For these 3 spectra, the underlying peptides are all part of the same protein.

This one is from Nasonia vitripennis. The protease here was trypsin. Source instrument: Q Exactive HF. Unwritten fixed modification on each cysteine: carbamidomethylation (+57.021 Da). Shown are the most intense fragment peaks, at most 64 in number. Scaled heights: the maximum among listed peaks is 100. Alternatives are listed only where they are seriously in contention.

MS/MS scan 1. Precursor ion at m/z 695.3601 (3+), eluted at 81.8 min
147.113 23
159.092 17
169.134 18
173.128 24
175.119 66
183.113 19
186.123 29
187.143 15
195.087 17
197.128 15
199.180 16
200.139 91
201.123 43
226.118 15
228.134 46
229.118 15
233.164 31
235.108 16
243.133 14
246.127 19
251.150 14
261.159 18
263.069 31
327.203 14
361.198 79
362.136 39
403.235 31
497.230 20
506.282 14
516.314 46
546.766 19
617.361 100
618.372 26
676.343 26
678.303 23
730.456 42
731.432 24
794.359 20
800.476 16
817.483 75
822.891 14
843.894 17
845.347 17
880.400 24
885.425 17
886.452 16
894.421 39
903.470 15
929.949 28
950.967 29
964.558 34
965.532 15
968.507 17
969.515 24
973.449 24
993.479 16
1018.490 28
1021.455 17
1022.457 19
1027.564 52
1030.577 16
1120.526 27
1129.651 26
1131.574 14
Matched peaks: y1 +R 175.119; y3 +LD 403.235; y4 +I 516.314; y5 +T 617.361; y6 +L 730.456; y7 +S 817.483; y8 +F 964.558; b2 +VP 197.128; b10 973.449; b11 +F 1120.526; a2 169.134
Best match: VPYAAHGYGGFFSLTILDR
How sure: 99%

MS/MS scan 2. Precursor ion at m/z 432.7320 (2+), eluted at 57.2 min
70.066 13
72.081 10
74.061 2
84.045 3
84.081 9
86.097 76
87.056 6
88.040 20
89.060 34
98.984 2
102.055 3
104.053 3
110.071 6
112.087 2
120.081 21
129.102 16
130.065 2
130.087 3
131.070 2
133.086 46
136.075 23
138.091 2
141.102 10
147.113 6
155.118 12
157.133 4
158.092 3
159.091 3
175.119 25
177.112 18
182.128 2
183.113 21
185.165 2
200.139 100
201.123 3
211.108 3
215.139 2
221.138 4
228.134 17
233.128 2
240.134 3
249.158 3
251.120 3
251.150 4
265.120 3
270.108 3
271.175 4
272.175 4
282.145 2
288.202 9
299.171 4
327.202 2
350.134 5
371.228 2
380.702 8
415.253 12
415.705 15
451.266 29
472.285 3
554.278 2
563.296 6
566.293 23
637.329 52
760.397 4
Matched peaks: y1 +R 175.119; y2 +L 288.202; y3 +Y 451.266; y4 +D 566.293; y5 +A 637.329; b2 +NL 228.134; b3 +A 299.171; y1-NH3 158.092; b2-NH3 211.108; b3-NH3 282.145; a1 87.056; a2 200.139; a3 271.175; internal-ADY 350.134; immonium L/I 86.097; immonium D 88.040; immonium R-NH3 112.087; immonium Y 136.075
Best match: NLADYLR
How sure: 99%

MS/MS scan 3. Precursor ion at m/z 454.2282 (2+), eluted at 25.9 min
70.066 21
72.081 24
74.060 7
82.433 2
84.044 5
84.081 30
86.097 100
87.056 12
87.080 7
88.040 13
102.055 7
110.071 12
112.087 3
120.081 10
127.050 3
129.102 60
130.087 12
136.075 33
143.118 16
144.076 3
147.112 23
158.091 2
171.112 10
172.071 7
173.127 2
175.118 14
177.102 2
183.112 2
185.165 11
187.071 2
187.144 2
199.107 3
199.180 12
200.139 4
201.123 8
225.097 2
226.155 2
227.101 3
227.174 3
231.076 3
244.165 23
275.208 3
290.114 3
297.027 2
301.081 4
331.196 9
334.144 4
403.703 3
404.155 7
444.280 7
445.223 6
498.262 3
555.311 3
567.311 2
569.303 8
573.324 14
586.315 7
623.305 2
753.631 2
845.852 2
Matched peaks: y1 +K 147.112; y2 +P 244.165; y3 +S 331.196; y4 +L 444.280; y5 +E 573.324; b2 +NG 172.071; y1-H2O 129.102; y1-NH3 130.087; y2-H2O 226.155; y5-H2O 555.311; a1 87.056; a2 144.076; precursor-H2O²⁺ 445.223; internal-LS-CO 173.127; internal-LS-H2O 183.112; internal-LS 201.123; immonium P 70.066; immonium E-H2O 84.044; immonium K-NH3 84.081; immonium L/I 86.097; immonium E 102.055; immonium Y 136.075
Best match: NGYELSPK
How sure: 99%

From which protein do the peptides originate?
Proteasome subunit beta (100116234, A0A7M7GBC3).

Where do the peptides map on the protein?
NGYELSPK (71-78), NLADYLR (87-93), VPYAAHGYGGFFSLTILDR (127-145).

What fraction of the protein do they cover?
Coverage: 34 of 207 residues, 16%.